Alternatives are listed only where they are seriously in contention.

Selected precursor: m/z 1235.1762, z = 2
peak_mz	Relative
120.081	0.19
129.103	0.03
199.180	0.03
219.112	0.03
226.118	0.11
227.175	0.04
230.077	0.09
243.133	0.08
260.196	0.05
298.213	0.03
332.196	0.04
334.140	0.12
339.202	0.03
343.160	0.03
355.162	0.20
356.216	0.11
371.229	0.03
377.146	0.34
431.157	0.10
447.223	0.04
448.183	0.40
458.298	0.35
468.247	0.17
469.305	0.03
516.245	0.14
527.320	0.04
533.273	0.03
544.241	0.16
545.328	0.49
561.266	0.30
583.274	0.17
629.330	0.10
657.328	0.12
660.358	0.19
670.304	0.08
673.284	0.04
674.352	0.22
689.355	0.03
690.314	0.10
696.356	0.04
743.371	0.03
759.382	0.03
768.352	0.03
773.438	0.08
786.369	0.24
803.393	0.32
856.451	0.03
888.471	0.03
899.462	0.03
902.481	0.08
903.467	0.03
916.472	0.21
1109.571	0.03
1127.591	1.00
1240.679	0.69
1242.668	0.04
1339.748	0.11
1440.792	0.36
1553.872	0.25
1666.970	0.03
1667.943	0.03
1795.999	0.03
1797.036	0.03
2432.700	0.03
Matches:
1) NDFALLEILTVLPQEIDSPTLK [very strong, 99%]
Modified residues: none
Molecular formula: C113H185N25O36
Theoretical neutral mass: 2468.3414 Da
Precursor error: -1.4 ppm
Explained intensity: 90%
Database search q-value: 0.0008
Interpreted peaks: y10 = 1127.591, y11 = 1240.679, y5 = 545.328, b4 = 448.183, y13 = 1440.792, y4 = 458.298, b3 = 377.146, b7 = 803.393, b5 = 561.266, y14 = 1553.872, b7-17 = 786.369, b6 = 674.352, b8 = 916.472, int. PQE = 355.162, y6 = 660.358, imm. F = 120.081, int. PQEID = 583.274, int. LPQE = 468.247, b5-17 = 544.241, b6-17 = 657.328, int. DFA = 334.140, y12 = 1339.748, int. LLE = 356.216, int. PQ = 226.118, b4-17 = 431.157, b2 = 230.077, y8 = 902.481, int. PQEIDS = 670.304, int. LE = 243.133, y7 = 773.438, y2 = 260.196, int. DFAL = 447.223, int. FAL = 332.196, int. LL = 227.175, y5-18 = 527.320, y15 = 1666.970, int. FA = 219.112, a5 = 533.273, y16 = 1795.999, y1-18 = 129.103, int. LLEI = 469.305, y10-18 = 1109.571, int. LPQ = 339.202, int. ALL = 298.213, int. LL-28 = 199.180

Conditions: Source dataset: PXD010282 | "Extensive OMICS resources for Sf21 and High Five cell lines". Organisms in this study: Spodoptera frugiperda and Trichoplusia ni. Experimental condition: strain: Sf21; material: cells; extract: tryptic peptides, high pH reversed-phase prefractionated; method: MaxQuant Andromeda peak list, HCD FTMS. Proteins were subjected to digestion with trypsin. Note that fragments of known charge are reported as if singly charged.